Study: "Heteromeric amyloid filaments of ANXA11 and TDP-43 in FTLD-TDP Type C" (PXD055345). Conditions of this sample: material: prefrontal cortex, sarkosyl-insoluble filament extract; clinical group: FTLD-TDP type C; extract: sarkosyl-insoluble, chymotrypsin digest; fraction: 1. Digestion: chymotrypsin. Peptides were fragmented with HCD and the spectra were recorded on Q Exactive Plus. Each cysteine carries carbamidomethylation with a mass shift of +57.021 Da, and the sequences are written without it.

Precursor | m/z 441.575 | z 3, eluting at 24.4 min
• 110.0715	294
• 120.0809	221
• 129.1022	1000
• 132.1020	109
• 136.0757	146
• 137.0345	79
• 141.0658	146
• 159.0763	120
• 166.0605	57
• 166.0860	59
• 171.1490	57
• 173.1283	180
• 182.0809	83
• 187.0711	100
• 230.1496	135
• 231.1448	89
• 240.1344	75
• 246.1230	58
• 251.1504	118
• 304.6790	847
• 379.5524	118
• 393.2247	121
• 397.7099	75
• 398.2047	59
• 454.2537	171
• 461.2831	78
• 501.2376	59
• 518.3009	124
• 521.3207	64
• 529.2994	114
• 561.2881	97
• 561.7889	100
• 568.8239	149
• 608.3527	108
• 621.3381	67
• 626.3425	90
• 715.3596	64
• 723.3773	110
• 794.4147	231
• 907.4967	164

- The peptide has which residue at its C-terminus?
  Phenylalanine, written F.

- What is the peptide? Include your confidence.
  ADTKIADSKRAF 0.99

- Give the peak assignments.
  304.6790 y5 2+ | 794.4147 y7 | 120.0809 Imm-F | 454.2537 y8 2+ | 907.4967 y8 | 568.8239 y10 2+ | 230.1496 int TK | 518.3009 y9 2+ | 393.2247 y3 | 159.0763 a2 | 379.5524 y10 3+ | 529.2994 b5 | 723.3773 y6 | 608.3527 y5 | 187.0711 b2 | 626.3425 y11 2+ | 397.7099 y7 2+ | 521.3207 y4 | 715.3596 b7 | 398.2047 b4-H2O | 166.0860 y1